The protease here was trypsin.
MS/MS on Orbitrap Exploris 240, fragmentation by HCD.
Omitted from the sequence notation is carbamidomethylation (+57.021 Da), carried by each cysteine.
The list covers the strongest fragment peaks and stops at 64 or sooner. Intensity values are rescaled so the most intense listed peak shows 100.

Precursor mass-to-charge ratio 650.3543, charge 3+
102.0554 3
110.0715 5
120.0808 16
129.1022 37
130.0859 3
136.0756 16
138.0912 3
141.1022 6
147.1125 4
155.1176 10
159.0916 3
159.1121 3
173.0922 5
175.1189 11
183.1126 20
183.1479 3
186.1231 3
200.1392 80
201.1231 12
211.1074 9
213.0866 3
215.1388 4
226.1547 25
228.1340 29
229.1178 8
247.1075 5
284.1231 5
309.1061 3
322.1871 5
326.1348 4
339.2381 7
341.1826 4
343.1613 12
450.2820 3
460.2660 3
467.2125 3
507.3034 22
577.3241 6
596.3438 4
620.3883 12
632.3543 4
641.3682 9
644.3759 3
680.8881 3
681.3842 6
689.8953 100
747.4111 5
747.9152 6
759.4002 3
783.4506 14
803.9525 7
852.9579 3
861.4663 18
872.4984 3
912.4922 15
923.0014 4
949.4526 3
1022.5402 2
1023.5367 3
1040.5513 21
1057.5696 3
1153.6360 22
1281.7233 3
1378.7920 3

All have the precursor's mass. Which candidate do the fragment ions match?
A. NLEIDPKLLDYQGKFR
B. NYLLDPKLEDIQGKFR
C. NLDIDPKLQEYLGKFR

Answer: C, NLDIDPKLQEYLGKFR.

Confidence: very high, 99%
Identified fragments:
102.0554: imm E
120.0808: imm F
136.0756: imm Y
175.1189: y1
186.1231: int(GK)
200.1392: a2
201.1231: int(LD-CO)
211.1074: b2-NH3
213.0866: int(DP)
226.1547: int(PK)
228.1340: b2
229.1178: int(LD)
322.1871: y2
326.1348: b3-NH3
339.2381: int(PKL)
341.1826: int(DPK)
343.1613: b3
450.2820: y3
507.3034: y4
577.3241: y9++
596.3438: int(PKLQE)
620.3883: y5
641.3682: y10++
680.8881: y11-H2O++
681.3842: y11-NH3++
689.8953: y11++
747.4111: y12++
747.9152: y12++ 13C
759.4002: int(PKLQEY)
783.4506: y6
803.9525: y13++
852.9579: y14-NH3++
861.4663: y14++
912.4922: y7
1022.5402: y8-H2O
1023.5367: y8-H2O 13C
1040.5513: y8
1153.6360: y9
1281.7233: y10
1378.7920: y11